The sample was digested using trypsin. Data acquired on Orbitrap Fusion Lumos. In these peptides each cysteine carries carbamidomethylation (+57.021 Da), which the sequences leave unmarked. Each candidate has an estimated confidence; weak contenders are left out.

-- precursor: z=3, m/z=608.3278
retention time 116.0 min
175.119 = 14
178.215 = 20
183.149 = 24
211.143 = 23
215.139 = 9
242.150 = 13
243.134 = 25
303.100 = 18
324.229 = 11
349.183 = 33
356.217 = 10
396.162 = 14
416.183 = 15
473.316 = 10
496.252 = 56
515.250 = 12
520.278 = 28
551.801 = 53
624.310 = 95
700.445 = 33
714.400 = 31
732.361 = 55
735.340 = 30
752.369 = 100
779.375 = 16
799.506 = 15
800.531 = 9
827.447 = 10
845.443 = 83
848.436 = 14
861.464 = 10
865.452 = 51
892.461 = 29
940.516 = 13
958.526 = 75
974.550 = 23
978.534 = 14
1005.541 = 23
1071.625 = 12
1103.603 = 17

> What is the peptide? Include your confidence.
KLEMTELLLQQFSSR - confident

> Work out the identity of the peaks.
y1	175.119
int(LE-28)	215.139
int(LQ)	242.150
int(LE)	243.134
y3	349.183
int(ELL)	356.217
y4	496.252
y5	624.310
b6	732.361
y6-17	735.340
y6	752.369
b7	845.443
y7	865.452
b8-18	940.516
b8	958.526
y8	978.534
Probable second peptide in the scan: IPLLCVPFEK (2+, m/z 608.34): b2 211.143, b3 324.229, y4 520.278, y6 779.375, y7 892.461, y8 1005.541